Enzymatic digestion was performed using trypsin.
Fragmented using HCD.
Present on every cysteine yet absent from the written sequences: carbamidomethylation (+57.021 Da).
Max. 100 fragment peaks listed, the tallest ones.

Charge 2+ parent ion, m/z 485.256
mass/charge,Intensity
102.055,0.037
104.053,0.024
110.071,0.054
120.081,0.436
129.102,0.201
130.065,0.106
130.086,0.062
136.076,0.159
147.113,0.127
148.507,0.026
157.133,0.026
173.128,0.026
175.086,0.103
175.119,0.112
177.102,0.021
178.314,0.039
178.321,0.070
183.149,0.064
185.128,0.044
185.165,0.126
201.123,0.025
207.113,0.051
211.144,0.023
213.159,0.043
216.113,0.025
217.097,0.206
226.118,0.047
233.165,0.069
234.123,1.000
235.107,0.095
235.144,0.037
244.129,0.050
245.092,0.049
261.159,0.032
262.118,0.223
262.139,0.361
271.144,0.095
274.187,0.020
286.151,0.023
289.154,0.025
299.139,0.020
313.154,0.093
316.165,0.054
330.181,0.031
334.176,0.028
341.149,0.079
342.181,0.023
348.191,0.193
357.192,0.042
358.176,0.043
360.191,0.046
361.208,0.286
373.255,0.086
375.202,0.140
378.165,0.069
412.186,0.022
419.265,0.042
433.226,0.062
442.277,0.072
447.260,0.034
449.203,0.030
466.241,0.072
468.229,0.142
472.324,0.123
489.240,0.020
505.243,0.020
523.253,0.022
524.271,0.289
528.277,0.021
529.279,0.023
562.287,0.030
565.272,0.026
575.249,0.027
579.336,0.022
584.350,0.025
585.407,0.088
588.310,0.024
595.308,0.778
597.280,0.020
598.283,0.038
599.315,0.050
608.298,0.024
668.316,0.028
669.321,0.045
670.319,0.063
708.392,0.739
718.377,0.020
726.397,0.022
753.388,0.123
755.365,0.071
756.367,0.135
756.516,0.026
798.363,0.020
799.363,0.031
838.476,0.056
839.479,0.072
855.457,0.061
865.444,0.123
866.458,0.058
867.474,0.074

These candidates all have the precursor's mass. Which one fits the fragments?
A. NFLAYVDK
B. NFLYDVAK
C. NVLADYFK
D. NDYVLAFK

A, which is NFLAYVDK. Count of matched b and y ions: 9 for A, 6 for B, 2 for C and 2 for D.

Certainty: 99%
What each peak is:
- 234.123: a2
- 595.308: y5
- 708.392: y6
- 120.081: Imm-F
- 262.139: y2
- 524.271: y4
- 361.208: y3
- 262.118: b2
- 129.102: y1-H2O
- 348.191: int. LAY
- 136.076: Imm-Y
- 375.202: b3
- 147.113: y1
- 235.107: int. AY
- 378.165: int. YVD
- 233.165: int. FL-CO
- 130.086: y1-NH3
- 855.457: y7
- 207.113: int. AY-CO
- 244.129: y2-H2O
- 245.092: b2-NH3
- 185.128: int. LA
- 358.176: b3-NH3
- 357.192: b3-H2O
- 447.260: int. LAYV
- 261.159: int. FL
- 449.203: int. AYVD
- 334.176: int. AYV
- 157.133: int. LA-CO
- 289.154: y5-H2O(2+)